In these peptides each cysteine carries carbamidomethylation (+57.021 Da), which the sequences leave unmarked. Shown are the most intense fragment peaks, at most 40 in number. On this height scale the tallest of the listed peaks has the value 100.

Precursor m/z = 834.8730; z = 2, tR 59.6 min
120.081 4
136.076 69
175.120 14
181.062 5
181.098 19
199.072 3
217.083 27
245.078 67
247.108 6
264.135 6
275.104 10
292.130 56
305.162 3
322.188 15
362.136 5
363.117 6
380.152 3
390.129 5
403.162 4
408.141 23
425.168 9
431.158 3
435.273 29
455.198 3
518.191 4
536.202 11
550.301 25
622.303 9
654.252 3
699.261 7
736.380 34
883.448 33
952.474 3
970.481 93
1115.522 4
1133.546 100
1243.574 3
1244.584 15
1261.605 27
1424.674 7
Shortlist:
1. DEYQYSFWDLFR (confident, 99%)
Monoisotopic mass: 1667.7256 Da
Mass error: +3.5 ppm
Bonds covered: 10 of 11
Organism: Homo sapiens
Observed mass: 1667.731 Da
Order not fixed by the main ion series: D1-E2
Fragment ions: {"immonium F": 120.08, "immonium Y": 136.08, "y1": 175.12, "a2": 217.08, "b2": 245.08, "YQ-CO internal": 264.14, "YQ internal": 292.13, "y2-NH3": 305.16, "y2": 322.19, "b3-H2O": 390.13, "b3": 408.14, "y3": 435.27, "b4-H2O": 518.19, "b4": 536.20, "y4": 550.30, "y9-H2O++": 622.30, "b5": 699.26, "y5": 736.38, "y6": 883.45, "y7-H2O": 952.47, "y7": 970.48, "y8": 1133.55, "y9-NH3": 1244.58, "y9": 1261.61, "y10": 1424.67}

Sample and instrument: Sample: Homo sapiens. The peptides result from digestion with trypsin. Fragmentation | HCD.